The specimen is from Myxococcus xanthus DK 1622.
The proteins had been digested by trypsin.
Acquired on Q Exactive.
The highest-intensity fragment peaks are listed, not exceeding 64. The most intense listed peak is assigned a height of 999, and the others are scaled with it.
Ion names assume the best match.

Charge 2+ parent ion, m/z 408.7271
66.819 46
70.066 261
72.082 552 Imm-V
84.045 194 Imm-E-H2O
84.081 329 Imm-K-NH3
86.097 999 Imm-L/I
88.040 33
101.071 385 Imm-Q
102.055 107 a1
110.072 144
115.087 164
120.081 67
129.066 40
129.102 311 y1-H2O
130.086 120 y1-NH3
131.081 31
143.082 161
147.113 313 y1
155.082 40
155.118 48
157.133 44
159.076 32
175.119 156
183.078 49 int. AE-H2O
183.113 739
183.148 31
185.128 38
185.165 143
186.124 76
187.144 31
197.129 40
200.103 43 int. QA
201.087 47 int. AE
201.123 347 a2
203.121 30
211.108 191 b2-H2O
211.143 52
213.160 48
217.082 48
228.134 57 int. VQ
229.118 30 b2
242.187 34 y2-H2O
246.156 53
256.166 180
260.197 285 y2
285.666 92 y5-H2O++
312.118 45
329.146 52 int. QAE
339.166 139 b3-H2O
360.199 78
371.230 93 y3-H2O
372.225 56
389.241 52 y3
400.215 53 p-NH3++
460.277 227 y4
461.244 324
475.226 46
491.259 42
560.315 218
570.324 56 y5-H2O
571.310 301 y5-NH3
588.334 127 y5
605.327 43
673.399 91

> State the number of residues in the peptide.
It has 7 residues.

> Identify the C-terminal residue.
Lysine, i.e. K.

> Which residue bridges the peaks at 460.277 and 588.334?
The spacing comes out at 128.057. That corresponds to glutamine (Q), residue mass 128.059.

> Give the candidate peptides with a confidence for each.
* EVQAELK (99%)

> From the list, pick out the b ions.
b2.